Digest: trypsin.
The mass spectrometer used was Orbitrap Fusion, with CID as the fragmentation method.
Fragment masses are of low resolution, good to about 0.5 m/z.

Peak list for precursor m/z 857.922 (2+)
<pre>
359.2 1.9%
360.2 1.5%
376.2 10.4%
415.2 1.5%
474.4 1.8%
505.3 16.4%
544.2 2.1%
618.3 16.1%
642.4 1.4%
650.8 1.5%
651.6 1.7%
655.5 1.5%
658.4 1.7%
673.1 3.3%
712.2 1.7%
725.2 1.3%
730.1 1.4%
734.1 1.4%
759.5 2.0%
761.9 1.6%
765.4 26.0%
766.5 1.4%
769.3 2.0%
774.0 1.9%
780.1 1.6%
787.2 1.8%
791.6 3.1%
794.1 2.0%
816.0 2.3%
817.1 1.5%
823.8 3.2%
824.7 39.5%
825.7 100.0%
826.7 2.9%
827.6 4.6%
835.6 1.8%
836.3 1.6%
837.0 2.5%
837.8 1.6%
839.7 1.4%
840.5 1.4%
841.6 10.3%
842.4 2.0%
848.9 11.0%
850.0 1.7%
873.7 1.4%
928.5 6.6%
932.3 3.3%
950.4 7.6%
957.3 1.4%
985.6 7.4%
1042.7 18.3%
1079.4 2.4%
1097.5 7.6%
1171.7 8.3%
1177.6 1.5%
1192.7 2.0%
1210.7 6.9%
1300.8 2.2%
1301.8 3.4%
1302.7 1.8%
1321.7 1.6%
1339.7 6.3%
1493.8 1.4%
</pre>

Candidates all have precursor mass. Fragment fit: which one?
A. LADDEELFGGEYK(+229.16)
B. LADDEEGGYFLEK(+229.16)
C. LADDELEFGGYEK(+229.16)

Choose B, LADDEEGGYFLEK(+229.16).

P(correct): 99%
Peak identities: 376.2 -> y1 +K(+229.16), 505.3 -> y2 +E, 618.3 -> y3 +L, 765.4 -> y4 +F, 928.5 -> y5 +Y, 985.6 -> y6 +G, 1042.7 -> y7 +G, 1171.7 -> y8 +E, 1300.8 -> y9 +E, 544.2 -> b5, 673.1 -> b6 +E, 950.4 -> b9 +GGY, 1097.5 -> b10 +F, 1210.7 -> b11 +L, 1339.7 -> b12 +E, 932.3 -> b9-18, 1079.4 -> b10-18, 848.9 -> prec-18^2, 766.5 -> y4+i